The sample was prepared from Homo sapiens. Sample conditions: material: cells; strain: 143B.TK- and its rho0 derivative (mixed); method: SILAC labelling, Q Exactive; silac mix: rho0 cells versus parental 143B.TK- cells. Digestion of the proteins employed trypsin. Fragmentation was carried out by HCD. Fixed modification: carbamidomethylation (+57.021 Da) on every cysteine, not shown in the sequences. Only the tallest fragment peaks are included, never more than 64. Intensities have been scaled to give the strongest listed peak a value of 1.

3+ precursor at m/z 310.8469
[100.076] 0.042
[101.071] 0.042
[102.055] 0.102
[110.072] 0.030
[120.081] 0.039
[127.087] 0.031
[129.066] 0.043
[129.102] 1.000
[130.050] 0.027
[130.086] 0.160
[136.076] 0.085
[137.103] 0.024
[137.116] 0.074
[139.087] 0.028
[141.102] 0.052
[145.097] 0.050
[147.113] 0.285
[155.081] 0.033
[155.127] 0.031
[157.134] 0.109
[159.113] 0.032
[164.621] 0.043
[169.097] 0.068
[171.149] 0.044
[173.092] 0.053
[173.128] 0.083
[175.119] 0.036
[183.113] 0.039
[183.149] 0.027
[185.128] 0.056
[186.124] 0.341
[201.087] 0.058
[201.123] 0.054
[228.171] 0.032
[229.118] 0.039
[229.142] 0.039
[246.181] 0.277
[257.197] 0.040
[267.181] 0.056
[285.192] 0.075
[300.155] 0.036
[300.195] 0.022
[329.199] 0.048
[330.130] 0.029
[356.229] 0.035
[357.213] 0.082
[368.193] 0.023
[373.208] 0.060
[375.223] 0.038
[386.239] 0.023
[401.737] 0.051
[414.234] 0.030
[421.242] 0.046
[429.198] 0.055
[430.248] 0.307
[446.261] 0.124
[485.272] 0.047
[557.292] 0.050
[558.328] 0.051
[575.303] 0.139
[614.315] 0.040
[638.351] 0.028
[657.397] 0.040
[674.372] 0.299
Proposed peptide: AGKVEAEVK (confidence 0.99)
Calculated monoisotopic mass: 929.5182 Da
Precursor mass error: +0.7 ppm
Intensity explained: 62%
Bonds covered: 8 of 8
From protein: Structural maintenance of chromosomes protein 4 (SMC4, Q9NTJ3)
Protein positions: 877-885
Organism: Homo sapiens
Measured neutral mass: 929.519 Da
Order not fixed by the main ion series: none
Peak annotations: 101.071 is a2, 102.055 is imm. E, 120.081 is b3-18^2, 129.066 is b2, 129.102 is y1-18, 130.086 is y1-17, 147.113 is y1, 228.171 is y2-18, 246.181 is y2, 285.192 is int. GKV, 300.155 is int. VEA, 330.130 is int. EAE, 356.229 is b4, 357.213 is y3-18, 375.223 is y3, 401.737 is y7^2, 414.234 is int. GKVE, 421.242 is y8-18^2, 429.198 is int. VEAE, 430.248 is y8^2, 446.261 is y4, 485.272 is b5, 557.292 is y5-18, 575.303 is y5, 674.372 is y6